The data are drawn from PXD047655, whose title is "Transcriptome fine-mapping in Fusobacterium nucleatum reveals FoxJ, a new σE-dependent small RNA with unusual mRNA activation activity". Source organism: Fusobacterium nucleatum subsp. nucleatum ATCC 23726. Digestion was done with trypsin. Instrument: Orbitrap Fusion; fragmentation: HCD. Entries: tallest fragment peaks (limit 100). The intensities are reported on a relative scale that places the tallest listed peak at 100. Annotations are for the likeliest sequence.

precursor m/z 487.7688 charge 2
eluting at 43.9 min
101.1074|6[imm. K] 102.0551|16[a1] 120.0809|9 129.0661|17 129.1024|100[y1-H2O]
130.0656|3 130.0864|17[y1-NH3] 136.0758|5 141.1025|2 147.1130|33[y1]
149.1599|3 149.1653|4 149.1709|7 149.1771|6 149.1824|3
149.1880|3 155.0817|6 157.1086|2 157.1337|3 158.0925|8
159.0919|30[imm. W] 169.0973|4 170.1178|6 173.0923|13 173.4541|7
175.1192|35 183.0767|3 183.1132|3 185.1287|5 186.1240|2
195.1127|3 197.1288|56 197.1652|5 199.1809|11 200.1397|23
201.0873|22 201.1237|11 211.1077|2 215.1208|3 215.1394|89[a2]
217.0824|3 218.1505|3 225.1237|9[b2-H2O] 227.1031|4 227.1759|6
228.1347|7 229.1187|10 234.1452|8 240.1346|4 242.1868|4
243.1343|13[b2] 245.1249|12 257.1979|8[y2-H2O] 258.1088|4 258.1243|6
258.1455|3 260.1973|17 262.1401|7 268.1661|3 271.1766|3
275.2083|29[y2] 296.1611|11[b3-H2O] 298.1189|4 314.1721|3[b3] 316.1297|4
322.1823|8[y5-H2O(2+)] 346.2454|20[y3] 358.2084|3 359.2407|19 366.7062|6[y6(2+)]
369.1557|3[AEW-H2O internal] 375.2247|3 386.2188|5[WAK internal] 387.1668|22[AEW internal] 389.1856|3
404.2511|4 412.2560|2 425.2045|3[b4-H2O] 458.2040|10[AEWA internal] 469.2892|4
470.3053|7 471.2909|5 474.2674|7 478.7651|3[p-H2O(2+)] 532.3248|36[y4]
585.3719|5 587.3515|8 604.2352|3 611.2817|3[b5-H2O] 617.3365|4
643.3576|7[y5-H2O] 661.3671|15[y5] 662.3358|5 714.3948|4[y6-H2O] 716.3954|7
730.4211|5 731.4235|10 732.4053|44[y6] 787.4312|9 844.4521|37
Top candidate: EIAEWAKK, near certain
Error: -0.2 ppm
Backbone bonds with an ion: 6 of 7
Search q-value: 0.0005
Protein match: N-acetyl sugar amidotransferase (HMPREF0397_1941, D5RFF6)
Residues: 47-54
Species: Fusobacterium nucleatum
Order not fixed by the main ion series: E1-I2
Likely also present: KGAEIDALR (2+), giving y1 175.1192, b2 186.1240, y3 359.2407, y4 474.2674, y5 587.3515, y6 716.3954, y7 787.4312, y8 844.4521